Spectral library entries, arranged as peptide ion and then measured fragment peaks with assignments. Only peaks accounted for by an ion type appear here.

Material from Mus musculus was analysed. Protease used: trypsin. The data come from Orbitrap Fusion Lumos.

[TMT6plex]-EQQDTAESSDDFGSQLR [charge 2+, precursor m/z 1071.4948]
120.081	22	imm. F
158.093	11	y1-NH3
173.092	10	int TA
175.119	67	y1
230.170	82	tag ion
271.177	21	y2-NH3
331.218	41	a1
359.213	55	b1
459.277	13	a2
487.272	37	b2
587.335	19	a3
615.329	17	b3
707.384	100	y6
730.358	55	b4
803.411	10	a5
822.411	41	y7
831.405	28	b5
902.441	17	b6
1031.481	18	b7
1111.499	12	y10
1112.500	12	y10 M+1
1412.629	20	y13
Assignment confidence: 99%

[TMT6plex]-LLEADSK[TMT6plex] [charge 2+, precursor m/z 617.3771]
230.171	100	tag ion
315.260	19	a1
343.255	29	b1
376.277	31	y1
428.344	3	a2
456.339	13	b2
463.309	36	y2
557.388	3	a3
578.336	7	y3
585.382	15	b3
608.373	2	precursor-H2O^2
649.373	12	y4
656.419	5	b4
771.447	20	b5
778.416	9	y5
858.478	4	b6
891.500	14	y6
Assignment confidence: 99%

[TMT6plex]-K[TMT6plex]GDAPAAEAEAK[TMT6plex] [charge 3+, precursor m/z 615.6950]
141.103	3	int AP-CO
169.098	4	int AP
173.092	3	int AE-CO
201.087	4	int AE
230.171	30	tag ion
240.135	4	int APA
376.277	21	y1
380.243	100	b3^2
415.761	16	b4^2
447.314	28	y2
464.288	18	b5^2
499.807	30	b6^2
535.325	17	b7^2
558.346	3	y3-H2O
576.357	16	y3
587.429	3	b1
599.846	24	b8^2
609.692	2	precursor-H2O^3
629.383	3	y4-H2O
635.365	9	b9^2
647.394	22	y4
699.886	5	b10^2
758.425	3	y5-H2O
759.478	24	b3
776.436	12	y5
802.518	3	a4
830.515	8	b4
847.473	10	y6
918.510	6	y7
970.610	2	a6
998.605	3	b6
1015.564	9	y8
1069.641	2	b7
1086.600	8	y9
1198.683	3	b8
1258.650	2	y11
1398.764	2	b10
Assignment confidence: 99%

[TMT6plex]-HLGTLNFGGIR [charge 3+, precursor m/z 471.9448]
120.081	29	imm. F
143.118	7	int LG-CO
158.093	10	y1-NH3
171.113	4	int LG
175.120	24	y1
184.119	7	b1^2
205.098	2	int FG
228.135	6	int LN
230.171	44	tag ion
234.124	7	int NF-CO
240.661	7	b2^2
262.119	10	int NF
269.172	18	b3^2
271.177	6	y2-NH3
310.691	21	b4-H2O^2
319.696	5	b4^2
328.199	5	y3-NH3
339.235	20	a1
345.226	7	y3
367.230	100	b1
376.163	3	int NFGG
385.221	9	y4-NH3
402.247	33	y4
452.319	4	a2
480.315	20	b2
532.289	3	y5-NH3
537.336	26	b3
549.316	22	y5
610.389	11	a4
620.373	18	b4-H2O
638.384	16	b4
646.333	12	y6-NH3
663.359	24	y6
759.417	2	y7-NH3
776.443	4	y7
Assignment confidence: 99%